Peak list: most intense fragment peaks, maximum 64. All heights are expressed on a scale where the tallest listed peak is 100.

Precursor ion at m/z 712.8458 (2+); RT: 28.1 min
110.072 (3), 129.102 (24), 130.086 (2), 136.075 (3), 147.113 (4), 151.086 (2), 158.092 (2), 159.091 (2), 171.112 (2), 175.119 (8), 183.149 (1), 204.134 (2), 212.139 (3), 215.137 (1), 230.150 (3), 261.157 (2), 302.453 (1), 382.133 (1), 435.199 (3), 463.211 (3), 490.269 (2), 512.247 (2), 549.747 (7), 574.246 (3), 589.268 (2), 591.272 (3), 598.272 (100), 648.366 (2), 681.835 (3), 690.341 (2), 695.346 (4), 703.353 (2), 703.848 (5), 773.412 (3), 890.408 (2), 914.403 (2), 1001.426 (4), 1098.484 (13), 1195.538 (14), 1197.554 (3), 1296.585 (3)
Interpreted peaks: 175.119 [y1] | 512.247 [y4] | 914.403 [y7] | 1001.426 [y8] | 1098.484 [y9] | 549.747 [y9(2+)] | 1195.538 [y10] | 598.272 [y10(2+)] | 1296.585 [y11] | 230.150 [b2] | 158.092 [y1-NH3] | 589.268 [y10-H2O(2+)] | 212.139 [b2-H2O] | 136.075 [Imm-Y] | 159.091 [Imm-W]
First choice: KTPPSSWESSYR, probability 0.99
Modifications: none; Elemental formula: C63H93N17O21; Monoisotopic mass: 1423.6732 Da; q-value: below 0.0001; Stretches of unproven order: S6-E8, S9-Y11

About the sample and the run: Species of origin: Nasonia vitripennis. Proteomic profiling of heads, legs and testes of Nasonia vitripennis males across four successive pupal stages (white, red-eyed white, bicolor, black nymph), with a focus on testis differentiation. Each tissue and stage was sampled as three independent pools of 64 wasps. Tissues crushed in liquid nitrogen, lysed in PBS with 0.1% SDS and protease inhibitors; 15 µg short-run SDS-PAGE, single band in-gel reduced, alkylated, trypsin-digested; label-free nanoLC-MS/MS on Q Exactive HF. Proteins were proteolysed with trypsin. Which instrument? Q Exactive HF.